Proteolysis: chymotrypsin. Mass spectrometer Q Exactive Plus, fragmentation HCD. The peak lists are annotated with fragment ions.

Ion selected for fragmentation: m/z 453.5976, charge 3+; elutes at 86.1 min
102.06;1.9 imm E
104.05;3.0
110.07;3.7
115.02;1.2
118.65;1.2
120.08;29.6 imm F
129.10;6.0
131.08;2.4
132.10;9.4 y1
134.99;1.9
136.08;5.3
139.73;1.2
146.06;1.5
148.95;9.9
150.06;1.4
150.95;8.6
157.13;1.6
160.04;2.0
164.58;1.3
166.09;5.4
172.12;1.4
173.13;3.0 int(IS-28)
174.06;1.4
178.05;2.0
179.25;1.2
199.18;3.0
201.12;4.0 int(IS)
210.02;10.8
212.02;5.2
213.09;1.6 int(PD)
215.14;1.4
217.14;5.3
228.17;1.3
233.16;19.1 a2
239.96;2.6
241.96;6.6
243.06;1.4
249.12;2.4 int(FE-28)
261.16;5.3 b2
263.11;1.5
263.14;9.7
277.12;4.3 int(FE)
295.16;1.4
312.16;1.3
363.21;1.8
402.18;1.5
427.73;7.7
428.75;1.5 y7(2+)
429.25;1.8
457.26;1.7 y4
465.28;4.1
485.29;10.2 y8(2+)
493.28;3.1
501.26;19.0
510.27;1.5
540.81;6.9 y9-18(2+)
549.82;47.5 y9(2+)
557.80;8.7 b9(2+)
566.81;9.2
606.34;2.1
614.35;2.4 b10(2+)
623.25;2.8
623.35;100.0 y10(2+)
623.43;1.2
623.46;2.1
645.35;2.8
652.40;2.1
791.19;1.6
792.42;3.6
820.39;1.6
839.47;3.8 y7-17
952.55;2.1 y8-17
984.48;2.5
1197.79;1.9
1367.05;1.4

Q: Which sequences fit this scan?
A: IFEISRRPDLL
How sure: confident
Could also be: none

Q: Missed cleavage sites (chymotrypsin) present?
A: 2; cleavage was missed after F2 and L10.